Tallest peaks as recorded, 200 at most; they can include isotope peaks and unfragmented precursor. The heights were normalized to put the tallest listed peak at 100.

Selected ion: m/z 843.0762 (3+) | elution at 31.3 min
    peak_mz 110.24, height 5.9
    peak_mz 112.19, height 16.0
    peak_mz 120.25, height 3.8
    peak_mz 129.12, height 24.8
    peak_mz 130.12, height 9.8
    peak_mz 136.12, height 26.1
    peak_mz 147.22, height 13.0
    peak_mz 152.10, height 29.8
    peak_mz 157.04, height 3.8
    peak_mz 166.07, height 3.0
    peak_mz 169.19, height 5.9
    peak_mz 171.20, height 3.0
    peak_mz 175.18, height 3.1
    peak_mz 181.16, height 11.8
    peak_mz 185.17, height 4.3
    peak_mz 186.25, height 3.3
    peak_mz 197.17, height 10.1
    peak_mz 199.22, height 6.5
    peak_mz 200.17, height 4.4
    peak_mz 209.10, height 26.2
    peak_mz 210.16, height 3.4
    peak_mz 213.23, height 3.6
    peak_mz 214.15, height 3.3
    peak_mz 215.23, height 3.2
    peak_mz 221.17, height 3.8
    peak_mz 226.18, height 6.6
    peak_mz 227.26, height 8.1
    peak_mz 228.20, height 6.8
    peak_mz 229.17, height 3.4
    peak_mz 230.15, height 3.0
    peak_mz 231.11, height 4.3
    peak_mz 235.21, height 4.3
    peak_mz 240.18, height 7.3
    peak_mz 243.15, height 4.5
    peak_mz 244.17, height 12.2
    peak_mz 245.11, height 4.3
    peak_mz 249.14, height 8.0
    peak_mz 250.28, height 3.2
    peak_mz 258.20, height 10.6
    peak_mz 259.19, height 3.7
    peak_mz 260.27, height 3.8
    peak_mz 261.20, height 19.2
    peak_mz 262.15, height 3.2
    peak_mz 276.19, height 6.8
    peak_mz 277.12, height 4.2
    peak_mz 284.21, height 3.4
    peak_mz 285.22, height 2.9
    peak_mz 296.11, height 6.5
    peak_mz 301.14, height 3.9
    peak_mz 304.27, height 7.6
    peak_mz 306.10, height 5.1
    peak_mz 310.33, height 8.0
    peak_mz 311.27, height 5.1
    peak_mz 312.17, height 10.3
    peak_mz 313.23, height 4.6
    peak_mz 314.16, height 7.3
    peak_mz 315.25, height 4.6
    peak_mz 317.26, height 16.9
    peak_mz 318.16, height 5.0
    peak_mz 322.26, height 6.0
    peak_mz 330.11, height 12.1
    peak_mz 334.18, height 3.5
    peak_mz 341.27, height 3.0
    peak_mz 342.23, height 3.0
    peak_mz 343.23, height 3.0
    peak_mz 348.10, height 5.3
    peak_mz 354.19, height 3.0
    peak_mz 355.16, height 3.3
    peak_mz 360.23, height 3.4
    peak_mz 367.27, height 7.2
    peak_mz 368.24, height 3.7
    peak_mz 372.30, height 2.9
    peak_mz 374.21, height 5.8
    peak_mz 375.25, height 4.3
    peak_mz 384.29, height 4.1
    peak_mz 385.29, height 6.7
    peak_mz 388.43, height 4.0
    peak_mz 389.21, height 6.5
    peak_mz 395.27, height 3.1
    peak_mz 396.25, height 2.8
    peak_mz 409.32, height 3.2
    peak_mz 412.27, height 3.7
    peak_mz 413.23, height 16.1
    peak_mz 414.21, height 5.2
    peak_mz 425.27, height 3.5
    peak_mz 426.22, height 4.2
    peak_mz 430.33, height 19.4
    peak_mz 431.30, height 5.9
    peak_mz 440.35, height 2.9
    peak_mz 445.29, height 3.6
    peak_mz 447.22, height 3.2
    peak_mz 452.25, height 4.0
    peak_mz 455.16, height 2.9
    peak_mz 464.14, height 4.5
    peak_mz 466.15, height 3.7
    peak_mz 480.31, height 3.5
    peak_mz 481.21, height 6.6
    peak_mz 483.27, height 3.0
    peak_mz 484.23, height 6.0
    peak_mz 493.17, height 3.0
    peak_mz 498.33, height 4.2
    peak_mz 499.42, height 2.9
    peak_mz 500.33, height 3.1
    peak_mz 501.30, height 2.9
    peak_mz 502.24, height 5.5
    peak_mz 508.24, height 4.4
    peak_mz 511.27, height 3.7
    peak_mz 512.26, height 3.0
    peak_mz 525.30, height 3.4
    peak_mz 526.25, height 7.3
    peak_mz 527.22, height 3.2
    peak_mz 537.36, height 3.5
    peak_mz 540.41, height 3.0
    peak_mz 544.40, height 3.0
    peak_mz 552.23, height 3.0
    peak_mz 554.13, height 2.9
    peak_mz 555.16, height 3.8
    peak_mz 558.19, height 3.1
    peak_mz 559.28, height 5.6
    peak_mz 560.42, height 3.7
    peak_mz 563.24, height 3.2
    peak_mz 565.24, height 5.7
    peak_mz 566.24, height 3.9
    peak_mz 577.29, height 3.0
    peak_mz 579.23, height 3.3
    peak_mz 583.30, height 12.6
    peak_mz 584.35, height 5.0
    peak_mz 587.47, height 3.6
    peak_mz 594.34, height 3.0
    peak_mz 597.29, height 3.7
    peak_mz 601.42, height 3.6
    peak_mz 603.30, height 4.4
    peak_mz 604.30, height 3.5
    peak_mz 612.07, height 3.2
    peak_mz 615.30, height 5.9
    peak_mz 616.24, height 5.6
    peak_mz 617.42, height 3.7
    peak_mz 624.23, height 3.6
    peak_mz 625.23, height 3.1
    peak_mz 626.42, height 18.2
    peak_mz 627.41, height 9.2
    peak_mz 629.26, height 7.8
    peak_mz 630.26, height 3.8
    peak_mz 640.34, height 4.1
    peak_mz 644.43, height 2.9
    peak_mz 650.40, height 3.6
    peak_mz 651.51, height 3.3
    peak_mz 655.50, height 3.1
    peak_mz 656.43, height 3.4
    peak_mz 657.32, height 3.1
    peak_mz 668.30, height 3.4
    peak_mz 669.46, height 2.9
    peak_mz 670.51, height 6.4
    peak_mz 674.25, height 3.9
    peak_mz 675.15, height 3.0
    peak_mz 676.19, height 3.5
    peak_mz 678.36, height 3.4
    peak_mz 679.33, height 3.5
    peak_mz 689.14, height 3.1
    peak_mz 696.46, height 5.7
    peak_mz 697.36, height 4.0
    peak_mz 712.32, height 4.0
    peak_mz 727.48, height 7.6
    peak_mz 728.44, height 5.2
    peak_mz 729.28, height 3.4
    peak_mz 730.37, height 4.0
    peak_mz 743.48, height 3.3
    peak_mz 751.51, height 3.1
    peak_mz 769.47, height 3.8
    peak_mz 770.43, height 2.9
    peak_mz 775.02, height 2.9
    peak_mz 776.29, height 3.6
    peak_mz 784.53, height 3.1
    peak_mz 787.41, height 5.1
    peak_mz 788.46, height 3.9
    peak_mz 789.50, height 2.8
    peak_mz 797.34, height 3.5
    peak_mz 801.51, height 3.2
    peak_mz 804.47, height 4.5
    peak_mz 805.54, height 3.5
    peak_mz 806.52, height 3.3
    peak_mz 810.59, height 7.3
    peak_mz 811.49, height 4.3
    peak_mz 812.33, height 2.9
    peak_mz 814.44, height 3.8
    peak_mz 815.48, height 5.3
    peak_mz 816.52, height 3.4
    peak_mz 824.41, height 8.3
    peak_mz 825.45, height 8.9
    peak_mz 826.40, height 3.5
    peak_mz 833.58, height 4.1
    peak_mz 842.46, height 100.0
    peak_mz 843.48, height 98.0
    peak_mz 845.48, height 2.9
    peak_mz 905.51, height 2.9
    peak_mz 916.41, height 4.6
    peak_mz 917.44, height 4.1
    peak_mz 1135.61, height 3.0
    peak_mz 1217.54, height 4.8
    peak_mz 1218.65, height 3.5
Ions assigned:
mz,ion
129.12,y1-H2O
136.12,Imm-Y
147.22,y1
181.16,a2
209.10,b2
276.19,y2
322.26,b3
389.21,y3
466.15,b5
502.24,y4
603.30,y5
629.26,b6
630.26,b6 M+1
776.29,b7
804.47,y7
1217.54,y11
1218.65,y11 M+1
Call: HAISGYM[+15.9949]YNEKGENLSNTLIEK
Est. probability: 99%
PTMs: oxidation on M7 | Chemical formula: C109H171N29O38S | Calculated mass: 2526.2061 Da | Error: +0.3 ppm | Share of listed intensity explained: 13% | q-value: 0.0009 | Protein match: Thiol:disulfide interchange protein DsbG (dsbG, P58320) | Location: 66-87 | Observed mass: 2526.207 Da | Stretches of unproven order: H1-A2, S4-G5, Y8-K11, G12-L15, S16-N17

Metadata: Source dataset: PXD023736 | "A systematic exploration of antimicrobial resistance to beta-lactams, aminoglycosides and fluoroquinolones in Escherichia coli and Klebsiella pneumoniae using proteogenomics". Sample: Escherichia coli. Recorded for this sample: material: cell pellet; medium: Mueller-Hinton II broth; time: overnight culture. Digestion enzyme: trypsin. Measured on Orbitrap Fusion Lumos (HCD). Fragments were measured at unit resolution, so match them within 0.5 m/z.